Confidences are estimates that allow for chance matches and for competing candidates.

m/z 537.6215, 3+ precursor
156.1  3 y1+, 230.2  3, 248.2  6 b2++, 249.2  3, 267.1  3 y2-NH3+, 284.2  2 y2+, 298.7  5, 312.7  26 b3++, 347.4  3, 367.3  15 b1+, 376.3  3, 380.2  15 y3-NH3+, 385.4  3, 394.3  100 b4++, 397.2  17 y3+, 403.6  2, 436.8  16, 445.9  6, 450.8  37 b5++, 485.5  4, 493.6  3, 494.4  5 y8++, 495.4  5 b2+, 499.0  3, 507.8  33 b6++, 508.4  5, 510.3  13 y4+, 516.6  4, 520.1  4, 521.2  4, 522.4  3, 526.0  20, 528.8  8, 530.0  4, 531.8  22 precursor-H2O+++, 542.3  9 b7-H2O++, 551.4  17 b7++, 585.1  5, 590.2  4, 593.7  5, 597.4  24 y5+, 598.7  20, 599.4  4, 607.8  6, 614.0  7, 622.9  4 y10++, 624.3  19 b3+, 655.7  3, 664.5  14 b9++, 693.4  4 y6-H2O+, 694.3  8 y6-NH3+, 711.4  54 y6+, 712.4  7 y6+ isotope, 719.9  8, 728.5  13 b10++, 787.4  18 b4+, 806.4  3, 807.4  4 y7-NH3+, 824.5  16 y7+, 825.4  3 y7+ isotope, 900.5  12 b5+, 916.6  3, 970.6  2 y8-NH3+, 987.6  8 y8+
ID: [+229.1629]-HQEYLNSILQH (99%)
PTMs: a TMT 6/10/11-plex tag on the N-terminus | Elemental formula: C69[13C]4H112N19[15N]O21 | Mass error: +0.7 ppm | Explained intensity: 75% | Cleavages seen: 10 of 10 | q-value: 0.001 | Precursor neutral mass: 1609.843 Da

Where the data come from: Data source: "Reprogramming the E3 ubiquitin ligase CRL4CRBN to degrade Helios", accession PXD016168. Source species: Homo sapiens. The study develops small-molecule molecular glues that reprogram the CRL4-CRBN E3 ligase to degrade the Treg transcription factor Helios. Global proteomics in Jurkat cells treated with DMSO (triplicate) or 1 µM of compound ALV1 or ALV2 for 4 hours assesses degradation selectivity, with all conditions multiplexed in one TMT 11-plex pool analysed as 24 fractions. Sample conditions: run type: fraction series; strain: Jurkat; material: cells; health: T-cell acute lymphoblastic leukemia cell line; time: 4 hours; tmt channels: vehicle (DMSO) x3, ALV1 1 µM, ALV2 1 µM; fraction: 3. The sample was digested using trypsin. Data were collected with CID fragmentation on Orbitrap Fusion Lumos. The fragment scans are low resolution (about ±0.5 m/z).